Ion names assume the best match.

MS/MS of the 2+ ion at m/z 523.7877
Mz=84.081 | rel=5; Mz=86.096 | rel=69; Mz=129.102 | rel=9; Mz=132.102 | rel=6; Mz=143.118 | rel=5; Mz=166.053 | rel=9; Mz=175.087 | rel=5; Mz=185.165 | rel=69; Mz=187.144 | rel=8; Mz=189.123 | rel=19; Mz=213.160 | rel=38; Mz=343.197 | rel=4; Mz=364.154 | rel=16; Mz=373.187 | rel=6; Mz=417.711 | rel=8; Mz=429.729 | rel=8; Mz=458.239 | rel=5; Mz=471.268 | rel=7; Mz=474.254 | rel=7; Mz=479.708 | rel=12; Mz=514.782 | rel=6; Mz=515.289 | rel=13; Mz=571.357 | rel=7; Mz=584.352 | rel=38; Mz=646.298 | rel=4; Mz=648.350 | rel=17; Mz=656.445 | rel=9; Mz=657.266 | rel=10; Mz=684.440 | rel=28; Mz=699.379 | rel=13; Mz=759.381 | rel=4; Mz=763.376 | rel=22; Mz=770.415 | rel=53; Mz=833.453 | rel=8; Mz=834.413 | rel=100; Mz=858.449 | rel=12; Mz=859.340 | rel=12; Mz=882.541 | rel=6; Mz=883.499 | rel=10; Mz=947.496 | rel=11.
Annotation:
132.10	y1
189.12	y2
648.35	y6
763.38	y7
834.41	y8
417.71	y8²⁺
947.50	y9
474.25	y9²⁺
213.16	b2
759.38	b7
858.45	b8
429.73	b8²⁺
458.24	b9²⁺
584.35	y6-CH4SO
699.38	y7-CH4SO
373.19	y7-H2O²⁺
770.42	y8-CH4SO
883.50	y9-CH4SO
185.17	a2
514.78	p-H2O²⁺
86.10	immonium L/I
Peptide call: VLADM(+15.99)RGVGL [very high]
Calculated monoisotopic mass: 1045.5590 Da
Share of listed intensity explained: 75%
Source protein: Testis-specific Y-encoded-like protein 2 (TSPYL2, Q9H2G4)
Protein positions: 57-66
Measured neutral mass: 1045.561 Da
Probably mixed in: TLIRSIPTM(+15.99), charge 2, m/z 524.30; its peaks: y1 166.05, y3 364.15, b5 571.36, b6 684.44, y7 833.45, b8 882.54

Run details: Sampled organism(s): Homo sapiens. Sample conditions: run type: fraction series; strain: SK-N-MC expressing HLA-A*02:01; material: cells; health: Ewing sarcoma; treatment: interferon gamma; dose: 100 IU/mL; time: 24 h; extract: HLA class I peptides (bb7.2 immunoprecipitation); fraction: 2. The peptides under study were measured in the absence of a protease digestion step. The fragmentation method was HCD, and the measurements were made on Orbitrap Fusion.